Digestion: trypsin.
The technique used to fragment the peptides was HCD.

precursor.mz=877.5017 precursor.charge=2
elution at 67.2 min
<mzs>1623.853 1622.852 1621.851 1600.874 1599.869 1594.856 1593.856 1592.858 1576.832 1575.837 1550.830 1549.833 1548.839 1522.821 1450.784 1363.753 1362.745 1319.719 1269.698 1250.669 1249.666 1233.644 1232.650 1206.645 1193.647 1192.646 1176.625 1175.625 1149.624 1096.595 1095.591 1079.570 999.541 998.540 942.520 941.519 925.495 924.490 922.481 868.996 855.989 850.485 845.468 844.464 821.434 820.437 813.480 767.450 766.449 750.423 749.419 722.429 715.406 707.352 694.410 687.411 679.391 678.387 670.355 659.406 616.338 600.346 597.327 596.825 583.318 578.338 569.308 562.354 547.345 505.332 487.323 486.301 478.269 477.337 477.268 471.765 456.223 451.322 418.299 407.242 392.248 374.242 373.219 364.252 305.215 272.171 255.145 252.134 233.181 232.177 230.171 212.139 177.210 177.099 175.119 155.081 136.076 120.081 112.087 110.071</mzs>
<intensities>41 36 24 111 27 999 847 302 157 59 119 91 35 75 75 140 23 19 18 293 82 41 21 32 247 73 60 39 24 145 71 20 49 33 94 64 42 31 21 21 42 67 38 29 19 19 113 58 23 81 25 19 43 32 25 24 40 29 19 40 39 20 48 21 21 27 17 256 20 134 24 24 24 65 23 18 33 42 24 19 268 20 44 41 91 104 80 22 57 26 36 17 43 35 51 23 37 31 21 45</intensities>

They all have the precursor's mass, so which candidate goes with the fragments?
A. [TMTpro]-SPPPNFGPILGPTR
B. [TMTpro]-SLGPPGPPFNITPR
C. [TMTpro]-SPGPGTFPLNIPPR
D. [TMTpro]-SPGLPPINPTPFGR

B, i.e. [TMTpro]-SLGPPGPPFNITPR.

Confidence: very high
Peak annotations: 175.119: y1 +R, 272.171: y2 +P, 373.219: y3 +T, 486.301: y4 +I, 600.346: y5 +N, 844.464: y7 +PF, 941.519: y8 +P, 998.540: y9 +G, 1095.591: y10 +P, 1192.646: y11 +P, 596.825: y11²⁺, 1249.666: y12 +G, 1362.745: y13 +L, 392.248: b1 +[TMTpro]-S, 505.332: b2 +L, 562.354: b3 +G, 659.406: b4 +P, 813.480: b6 +PG, 255.145: y2-NH3, 583.318: y5-NH3, 924.490: y8-NH3, 1175.625: y11-NH3, 1232.650: y12-NH3, 616.338: y12-H2O²⁺, 487.323: b2-H2O, 1250.669: b10-H2O, 1363.753: b11-H2O, 364.252: a1, 477.337: a2, 868.996: precursor-NH3²⁺, 252.134: int GPP, 456.223: int PPFN, 569.308: int PPFNI, 670.355: int PPFNIT, 112.087: imm(R-NH3), 120.081: imm(F), 305.215: tag ion